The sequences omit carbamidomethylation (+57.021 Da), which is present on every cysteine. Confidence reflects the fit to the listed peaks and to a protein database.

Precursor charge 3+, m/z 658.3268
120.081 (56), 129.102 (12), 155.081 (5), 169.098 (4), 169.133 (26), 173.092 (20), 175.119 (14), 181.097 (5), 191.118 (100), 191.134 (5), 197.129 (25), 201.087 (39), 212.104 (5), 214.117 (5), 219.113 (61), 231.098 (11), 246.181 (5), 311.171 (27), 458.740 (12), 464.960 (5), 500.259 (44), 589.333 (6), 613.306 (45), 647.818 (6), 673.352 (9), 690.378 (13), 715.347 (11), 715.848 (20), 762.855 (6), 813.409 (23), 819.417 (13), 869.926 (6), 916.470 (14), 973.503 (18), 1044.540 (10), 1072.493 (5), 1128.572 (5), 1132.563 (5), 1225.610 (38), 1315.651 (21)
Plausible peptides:
- AFEPVNPSSAGPNSDEKVK, 99%
Modified residues: none | Elemental formula: C85H133N23O31 | Calculated mass: 1971.9538 Da | Precursor error: +2.4 ppm | Intensity explained: 59% | Bond coverage: 9 of 18 | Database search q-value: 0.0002 | Protein's organism: Mycobacterium tuberculosis | Observed mass: 1971.959 Da | Order not fixed by the main ion series: A1-F2, P4-V5, P7-S9, N13-K17, V18-K19
Ions assigned: y2 = 246.181; y7 = 819.417; y8 = 916.470; y8^2 = 458.740; y9 = 973.503; y10 = 1044.540; y13 = 1315.651; y14^2 = 715.347; y16^2 = 813.409; b2 = 219.113; y1-H2O = 129.102; a2 = 191.118; internal GP = 155.081; internal PV-CO = 169.133; internal PV = 197.129; internal NP = 212.104; internal VN = 214.117; internal PVN = 311.171; imm(F) = 120.081

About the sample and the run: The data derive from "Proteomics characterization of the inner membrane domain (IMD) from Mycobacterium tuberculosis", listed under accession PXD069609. The specimen is from Mycobacterium tuberculosis TBR27. Experimental condition: material: inner membrane domain fraction; medium: Middlebrook 7H9 with OADC. The protease used was trypsin. The experiment used Q Exactive as its mass spectrometer.